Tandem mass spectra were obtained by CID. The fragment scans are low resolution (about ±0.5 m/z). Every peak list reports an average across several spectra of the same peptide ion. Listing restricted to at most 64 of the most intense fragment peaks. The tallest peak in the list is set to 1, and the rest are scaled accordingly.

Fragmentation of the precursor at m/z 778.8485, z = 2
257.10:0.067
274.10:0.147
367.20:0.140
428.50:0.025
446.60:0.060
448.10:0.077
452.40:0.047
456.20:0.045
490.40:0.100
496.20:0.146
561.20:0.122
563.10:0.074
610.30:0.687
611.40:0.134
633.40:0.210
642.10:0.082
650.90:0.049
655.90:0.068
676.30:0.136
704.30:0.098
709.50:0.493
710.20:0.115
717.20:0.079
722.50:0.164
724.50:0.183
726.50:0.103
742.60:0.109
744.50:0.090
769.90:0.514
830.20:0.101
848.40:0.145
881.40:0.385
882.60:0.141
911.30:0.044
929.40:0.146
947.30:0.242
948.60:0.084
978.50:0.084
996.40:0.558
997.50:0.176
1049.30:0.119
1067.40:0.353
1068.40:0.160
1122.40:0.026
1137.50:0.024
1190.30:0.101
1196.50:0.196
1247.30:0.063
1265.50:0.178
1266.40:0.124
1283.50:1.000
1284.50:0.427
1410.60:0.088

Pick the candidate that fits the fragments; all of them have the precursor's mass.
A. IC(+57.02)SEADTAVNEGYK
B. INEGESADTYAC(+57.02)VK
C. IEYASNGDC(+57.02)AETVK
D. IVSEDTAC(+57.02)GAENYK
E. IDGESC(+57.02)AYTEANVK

Option A, IC(+57.02)SEADTAVNEGYK. Matching b and y ions: 20 for A, 3 for B, 2 for C, 4 for D and 4 for E.

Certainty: 99%
Explained peaks:
257.10	b2-NH3
274.10	b2
367.20	y3
496.20	y4
561.20	b5
610.30	y5
611.40	y5 isotope
633.40	y12-H2O++
676.30	b6
709.50	y6
722.50	y13++
769.90	prec-H2O++
848.40	b8
881.40	y8
882.60	y8 isotope
929.40	b9-H2O
947.30	b9
978.50	y9-H2O
996.40	y9
997.50	y9 isotope
1067.40	y10
1068.40	y10 isotope
1196.50	y11
1265.50	y12-H2O
1266.40	y12-H2O isotope
1283.50	y12
1284.50	y12 isotope
1410.60	b13